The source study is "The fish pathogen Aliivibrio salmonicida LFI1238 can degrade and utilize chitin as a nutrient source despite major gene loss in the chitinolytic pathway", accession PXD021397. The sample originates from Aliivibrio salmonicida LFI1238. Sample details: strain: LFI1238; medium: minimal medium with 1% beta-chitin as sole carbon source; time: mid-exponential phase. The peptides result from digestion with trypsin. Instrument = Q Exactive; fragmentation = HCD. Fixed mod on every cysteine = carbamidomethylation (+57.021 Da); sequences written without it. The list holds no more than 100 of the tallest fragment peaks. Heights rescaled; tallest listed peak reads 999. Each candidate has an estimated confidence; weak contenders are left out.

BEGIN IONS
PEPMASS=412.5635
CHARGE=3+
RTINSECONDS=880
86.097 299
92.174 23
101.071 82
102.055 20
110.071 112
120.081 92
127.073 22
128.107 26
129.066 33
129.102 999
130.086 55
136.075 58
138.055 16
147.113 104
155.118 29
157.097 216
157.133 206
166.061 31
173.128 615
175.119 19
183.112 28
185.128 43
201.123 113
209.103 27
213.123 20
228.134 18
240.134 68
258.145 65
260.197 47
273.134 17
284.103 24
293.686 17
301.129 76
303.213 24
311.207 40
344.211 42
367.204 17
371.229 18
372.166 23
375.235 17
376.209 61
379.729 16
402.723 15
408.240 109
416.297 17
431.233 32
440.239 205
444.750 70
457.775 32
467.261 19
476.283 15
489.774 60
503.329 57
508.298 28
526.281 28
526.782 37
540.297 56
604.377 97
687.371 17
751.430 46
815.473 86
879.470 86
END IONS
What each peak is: y1 = 147.113 | y2 = 303.213 | y3 = 416.297 | y4 = 503.329 | y5 = 604.377 | y6++ = 376.209 | y8 = 879.470 | y8++ = 440.239 | y9++ = 489.774 | y10++ = 540.297 | b2 = 157.097 | b3 = 258.145 | y1-NH3 = 130.086 | y5-H2O++ = 293.686 | y6-CH4SO++ = 344.211 | y6-H2O++ = 367.204 | y7-H2O++ = 402.723 | y8-CH4SO = 815.473 | y8-CH4SO++ = 408.240 | y8-H2O++ = 431.233 | y9-CH4SO++ = 457.775 | y10-CH4SO++ = 508.298 | b3-H2O = 240.134 | b6-H2O = 467.261 | a2 = 129.102 | int. GA-CO = 101.071 | int. GA = 129.066 | int. VT-CO = 173.128 | int. VT-H2O = 183.112 | int. VT = 201.123 | int. VGA = 228.134 | L/I immonium = 86.097
Potential peptides: {"GVTVGAM[Oxidation]TSLRK": "99%"}
PTMs: oxidation on M7; Intensity explained: 75%; Backbone bonds with an ion: 9 of 11; Source protein: Large ribosomal subunit protein uL10 (rplJ, B6ENR5); Location: 32-43; Order taken from the database: G1-V2, G5-A6